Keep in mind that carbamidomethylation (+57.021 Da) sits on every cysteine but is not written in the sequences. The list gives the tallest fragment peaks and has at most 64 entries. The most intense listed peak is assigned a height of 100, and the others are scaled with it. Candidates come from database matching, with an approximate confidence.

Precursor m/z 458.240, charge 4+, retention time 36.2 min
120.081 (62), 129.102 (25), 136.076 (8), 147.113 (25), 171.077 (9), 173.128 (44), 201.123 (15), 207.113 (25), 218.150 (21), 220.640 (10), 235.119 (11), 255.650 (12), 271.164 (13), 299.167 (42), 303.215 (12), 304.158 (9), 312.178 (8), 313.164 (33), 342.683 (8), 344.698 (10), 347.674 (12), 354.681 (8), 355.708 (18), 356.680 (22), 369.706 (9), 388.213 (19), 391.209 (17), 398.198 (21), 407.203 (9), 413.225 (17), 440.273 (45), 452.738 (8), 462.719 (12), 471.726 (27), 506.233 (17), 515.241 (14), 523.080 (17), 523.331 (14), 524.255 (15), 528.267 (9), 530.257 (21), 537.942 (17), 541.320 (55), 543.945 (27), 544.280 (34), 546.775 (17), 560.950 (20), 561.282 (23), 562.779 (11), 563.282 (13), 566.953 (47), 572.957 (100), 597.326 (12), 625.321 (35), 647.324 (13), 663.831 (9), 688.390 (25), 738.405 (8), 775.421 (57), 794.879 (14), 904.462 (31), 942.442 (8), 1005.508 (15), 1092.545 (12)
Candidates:
1. LSFRPHSTESFTHRK - 99%
Chemical formula: C81H124N26O23 | Calculated monoisotopic mass: 1828.9333 Da | Share of listed intensity explained: 56% | Organism: Trichoplusia ni | Observed mass: 1828.931 Da | Order taken from the database: F3-R4, P5-H6
Annotated peaks: 147.11 is y1 | 303.22 is y2 | 440.27 is y3 | 220.64 is y3^2+ | 541.32 is y4 | 271.16 is y4^2+ | 688.39 is y5 | 344.70 is y5^2+ | 775.42 is y6 | 388.21 is y6^2+ | 904.46 is y7 | 452.74 is y7^2+ | 1005.51 is y8 | 1092.55 is y9 | 546.78 is y9^2+ | 663.83 is y11^2+ | 543.95 is y13^3+ | 572.96 is y14^3+ | 201.12 is b2 | 738.41 is b6 | 369.71 is b6^2+ | 413.23 is b7^2+ | 528.27 is b9^2+ | 129.10 is y1-H2O | 562.78 is b10-H2O^2+ | 173.13 is a2 | 235.12 is int. PH | 391.21 is int. SFR | 120.08 is immonium F | 544.28 is y13^3+ M+1 | 563.28 is b10-H2O^2+ M+1

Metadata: Source organism: Trichoplusia ni. Sample conditions: strain: High Five cells; material: purified recombinant human UBR4/KCMF1/CALM1 complex with copurified insect proteins; extract: HisTrap affinity and size-exclusion purification. The peptides come from proteins digested with trypsin. The spectra come from Orbitrap Exploris 480, and fragmentation was by HCD.